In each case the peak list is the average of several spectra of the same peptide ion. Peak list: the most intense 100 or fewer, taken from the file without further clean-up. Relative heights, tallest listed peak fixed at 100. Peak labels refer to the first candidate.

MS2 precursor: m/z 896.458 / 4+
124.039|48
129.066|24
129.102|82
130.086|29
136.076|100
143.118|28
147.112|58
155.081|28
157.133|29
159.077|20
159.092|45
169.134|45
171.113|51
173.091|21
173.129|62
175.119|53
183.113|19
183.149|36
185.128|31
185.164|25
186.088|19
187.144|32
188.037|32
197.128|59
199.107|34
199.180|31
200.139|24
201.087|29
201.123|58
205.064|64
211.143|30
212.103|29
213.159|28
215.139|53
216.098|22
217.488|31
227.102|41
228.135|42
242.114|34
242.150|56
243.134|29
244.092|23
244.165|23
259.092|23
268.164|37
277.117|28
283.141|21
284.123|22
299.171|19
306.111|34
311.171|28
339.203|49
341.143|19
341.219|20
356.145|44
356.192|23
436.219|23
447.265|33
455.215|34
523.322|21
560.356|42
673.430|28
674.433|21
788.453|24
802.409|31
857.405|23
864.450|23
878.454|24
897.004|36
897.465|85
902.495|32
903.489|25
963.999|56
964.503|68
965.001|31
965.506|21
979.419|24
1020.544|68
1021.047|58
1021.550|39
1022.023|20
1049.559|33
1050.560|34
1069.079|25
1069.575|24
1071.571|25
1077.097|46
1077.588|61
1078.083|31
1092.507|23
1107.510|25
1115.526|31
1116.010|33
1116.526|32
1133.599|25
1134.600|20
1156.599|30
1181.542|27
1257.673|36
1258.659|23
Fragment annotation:
ion	m/z
y1-H2O	129.102
y1-NH3	130.086
y1	147.112
Imm-W	159.092
b2	205.064
b3-CH4SO	242.114
b3	306.111
y7	802.409
y16²⁺	963.999
y16²⁺ isotope	964.503
y16²⁺ 2nd isotope	965.001
y16²⁺ 3rd isotope	965.506
y17²⁺	1020.544
y17²⁺ isotope	1021.047
y17²⁺ 2nd isotope	1021.550
y10	1257.673
y10 isotope	1258.659
Candidate: GM(ox)TPEEVEATGAQIILGNTFHLWLRPGQEIMK (90%)
Modifications: oxidation on M2
Calculated mass: 3581.8011 Da
Bond coverage: 7 of 31
Species: Escherichia coli

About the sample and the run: The origin of the sample is Escherichia coli. Fragmented using HCD.